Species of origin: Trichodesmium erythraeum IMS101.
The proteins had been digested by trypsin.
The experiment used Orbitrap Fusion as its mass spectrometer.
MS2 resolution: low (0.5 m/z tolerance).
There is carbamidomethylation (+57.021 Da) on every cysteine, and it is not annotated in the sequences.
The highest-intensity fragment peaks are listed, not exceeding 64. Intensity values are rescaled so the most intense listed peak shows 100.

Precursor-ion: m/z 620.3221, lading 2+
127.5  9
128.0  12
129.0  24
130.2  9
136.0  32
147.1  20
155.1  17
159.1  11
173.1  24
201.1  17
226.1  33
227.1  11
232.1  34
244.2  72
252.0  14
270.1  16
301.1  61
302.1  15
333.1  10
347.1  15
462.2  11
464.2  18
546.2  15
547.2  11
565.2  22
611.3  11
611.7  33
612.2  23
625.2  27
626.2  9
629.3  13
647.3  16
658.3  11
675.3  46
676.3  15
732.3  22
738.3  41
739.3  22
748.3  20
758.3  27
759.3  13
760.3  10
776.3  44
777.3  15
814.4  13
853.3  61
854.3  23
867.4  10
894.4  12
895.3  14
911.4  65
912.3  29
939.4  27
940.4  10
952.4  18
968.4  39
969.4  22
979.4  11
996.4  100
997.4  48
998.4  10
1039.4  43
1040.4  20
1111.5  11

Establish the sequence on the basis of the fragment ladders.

At charge 2+, a precursor m/z of 620.3221 gives a neutral mass of 1238.630 Da.

Reading from the C-terminal end, the y series starts at water plus a proton (19.018):
y1 147.1: +128.1 = K/Q
y2 244.2: +97.1 = P
y3 301.1: +56.9 = G
y4 464.2: +163.1 = Y
y5 565.2: +101.0 = T
The whole peptide (MH+) lies 674.4 above the last y ion, matching a stretch of undetermined residues

Starting from a proton (1.007), the b series reads from the N-terminus:
b ion 546.2: +545.2 = a stretch of undetermined residues
b ion 675.3: +129.1 = E
b ion 776.3: +101.0 = T
b ion 939.4: +163.1 = Y
b ion 996.4: +57.0 = G
From the final b ion to the whole peptide (MH+ minus water): 225.2 = possibly K/Q + P

These singly charged ions give only part of the sequence: [545.2 Da]ETYGP(K/Q).

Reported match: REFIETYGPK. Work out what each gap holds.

- REFI: calculated 545.296, observed 545.2
The whole peptide comes to 1238.630 Da, against 1238.630 measured.

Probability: 0.99
Interpreted peaks: 129.0 = y(1)-H2O or a(1) | 136.0 = imm. Y | 147.1 = y(1) | 226.1 = y(2)-H2O | 244.2 = y(2) | 301.1 = y(3) | 464.2 = y(4) | 546.2 = b(4) | 565.2 = y(5) | 611.3 = prec-H2O²⁺ | 647.3 = a(5) | 658.3 = b(5)-NH3 | 675.3 = b(5) | 748.3 = a(6) | 758.3 = b(6)-H2O | 776.3 = b(6) | 777.3 = b(6) 13C | 939.4 = b(7) | 940.4 = b(7) 13C | 979.4 = b(8)-NH3 | 996.4 = b(8) | 997.4 = b(8) 13C